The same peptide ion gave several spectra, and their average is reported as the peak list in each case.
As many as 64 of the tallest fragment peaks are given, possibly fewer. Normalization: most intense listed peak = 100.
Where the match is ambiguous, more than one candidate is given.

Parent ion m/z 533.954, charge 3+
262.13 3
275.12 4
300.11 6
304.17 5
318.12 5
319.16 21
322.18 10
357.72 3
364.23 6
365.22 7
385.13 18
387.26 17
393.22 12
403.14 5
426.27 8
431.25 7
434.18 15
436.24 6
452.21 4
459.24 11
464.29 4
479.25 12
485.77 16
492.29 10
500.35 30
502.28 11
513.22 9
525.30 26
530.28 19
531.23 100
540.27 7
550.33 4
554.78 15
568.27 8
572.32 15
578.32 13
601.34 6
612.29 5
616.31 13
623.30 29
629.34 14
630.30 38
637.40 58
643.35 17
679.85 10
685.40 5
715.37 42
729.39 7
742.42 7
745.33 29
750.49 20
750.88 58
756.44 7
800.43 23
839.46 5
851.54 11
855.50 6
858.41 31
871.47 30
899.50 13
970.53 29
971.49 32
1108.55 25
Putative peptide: VAALHHLLDVPDGDK
How sure: very strong
Next best: none found
Explained intensity: 60%; Bonds covered: 13 of 14; Species: Zea mays; Residues the ladder does not order: D14-K15
Fragment ions: 531.23 (y5) | 750.88 (y14^2) | 715.37 (y13^2) | 630.30 (y6) | 971.49 (y9) | 858.41 (y8) | 623.30 (y11^2) | 745.33 (y7) | 970.53 (b9) | 1108.55 (y10) | 319.16 (y3) | 385.13 (int(PDGD)) | 485.77 (b9^2) | 554.78 (y10^2) | 434.18 (y4) | 629.34 (b6) | 393.22 (int(AALH)) | 479.25 (int(HLLD)) | 459.24 (int(ALHH)) | 679.85 (y12^2) | 322.18 (int(ALH)) | 492.29 (b5) | 513.22 (y5-H2O) | 742.42 (b7) | 601.34 (a6) | 364.23 (int(HLL)) | 612.29 (y6-H2O) | 275.12 (int(HH)) | 464.29 (a5) | 262.13 (y2)

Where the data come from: The sample material stems from Zea mays. Note that fragmentation was by CID.